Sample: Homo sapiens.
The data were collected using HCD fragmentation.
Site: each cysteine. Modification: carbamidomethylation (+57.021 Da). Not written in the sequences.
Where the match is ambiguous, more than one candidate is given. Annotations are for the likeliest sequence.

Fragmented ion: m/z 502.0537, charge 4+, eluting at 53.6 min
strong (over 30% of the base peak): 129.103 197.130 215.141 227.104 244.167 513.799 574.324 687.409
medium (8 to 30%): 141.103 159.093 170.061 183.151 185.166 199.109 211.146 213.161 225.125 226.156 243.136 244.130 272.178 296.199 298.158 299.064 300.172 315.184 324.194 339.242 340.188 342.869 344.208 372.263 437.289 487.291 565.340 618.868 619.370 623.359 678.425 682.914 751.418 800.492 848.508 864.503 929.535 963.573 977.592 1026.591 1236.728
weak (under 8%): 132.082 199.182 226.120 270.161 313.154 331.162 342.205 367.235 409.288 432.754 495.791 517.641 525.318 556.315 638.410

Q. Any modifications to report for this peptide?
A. No, none to report.

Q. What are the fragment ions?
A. {"574.324": "y_5", "129.103": "y_1-H2O", "513.799": "y_9²⁺", "687.409": "y_6", "215.141": "a_2", "244.167": "y_2", "227.104": "internal-PE", "800.492": "y_7", "324.194": "b_3-H2O", "1026.591": "y_9", "159.093": "imm(W)", "183.151": "internal-PL-CO", "372.263": "y_3", "185.166": "internal-LV-CO", "340.188": "internal-LPE", "243.136": "b_2", "623.359": "b_5-H2O", "226.156": "y_2-H2O", "315.184": "internal-WK", "199.109": "internal-PE-CO", "619.370": "y_11²⁺+i", "618.868": "y_11²⁺", "487.291": "y_4", "682.914": "y_12²⁺", "1236.728": "y_11", "300.172": "internal-LW", "929.535": "y_8", "211.146": "internal-PL", "225.125": "b_2-H2O", "339.242": "internal-KPL", "272.178": "internal-LW-CO", "344.208": "y_6²⁺", "244.130": "internal-DK", "213.161": "internal-LV", "848.508": "b_7-H2O", "342.869": "y_9³⁺", "342.205": "b_3", "331.162": "internal-SDK", "313.154": "internal-SDK-H2O", "525.318": "internal-LWKP", "517.641": "y_13³⁺", "556.315": "y_5-H2O"}

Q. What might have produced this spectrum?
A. ELVLWKPLPELLSDKPK
Confidence: high, 99%
Other candidates: none

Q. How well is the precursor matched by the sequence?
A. That is an error of +9.8 ppm, since the calculated m/z is 502.0488.